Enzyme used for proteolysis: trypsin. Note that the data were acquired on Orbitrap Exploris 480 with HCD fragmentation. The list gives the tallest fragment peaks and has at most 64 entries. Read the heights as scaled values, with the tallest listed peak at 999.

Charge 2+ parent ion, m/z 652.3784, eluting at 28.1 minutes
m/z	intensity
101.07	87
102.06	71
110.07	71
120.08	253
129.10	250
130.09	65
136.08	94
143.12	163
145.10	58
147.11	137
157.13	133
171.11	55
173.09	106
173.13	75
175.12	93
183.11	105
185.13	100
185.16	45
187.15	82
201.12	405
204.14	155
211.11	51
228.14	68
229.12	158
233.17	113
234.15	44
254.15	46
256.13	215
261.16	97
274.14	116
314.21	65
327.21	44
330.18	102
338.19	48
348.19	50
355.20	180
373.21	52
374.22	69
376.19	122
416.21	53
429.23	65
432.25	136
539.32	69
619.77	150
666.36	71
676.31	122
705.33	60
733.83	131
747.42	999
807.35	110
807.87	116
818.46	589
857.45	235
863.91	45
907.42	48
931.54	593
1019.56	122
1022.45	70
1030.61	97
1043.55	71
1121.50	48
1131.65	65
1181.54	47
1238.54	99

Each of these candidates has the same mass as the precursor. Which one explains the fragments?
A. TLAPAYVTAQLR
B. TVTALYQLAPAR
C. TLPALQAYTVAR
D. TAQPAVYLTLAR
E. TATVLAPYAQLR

Option E. Matched b and y ions by option: 1 for A, 5 for B, 1 for C, 3 for D and 10 for E.

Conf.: 99%
Identified fragments: immonium Q 101.07 | immonium Y 136.08 | a2 145.10 | int LA-CO 157.13 | b2 173.09 | int TV-CO 173.13 | y1 175.12 | int TV-H2O 183.11 | int LA 185.13 | int TV 201.12 | b3-H2O 256.13 | b3 274.14 | int TVL 314.21 | b4-H2O 355.20 | b4 373.21 | y6 2+ 374.22 | b6-H2O 539.32 | y6 747.42 | y7 818.46 | y8 931.54 | y9 1030.61 | y10 1131.65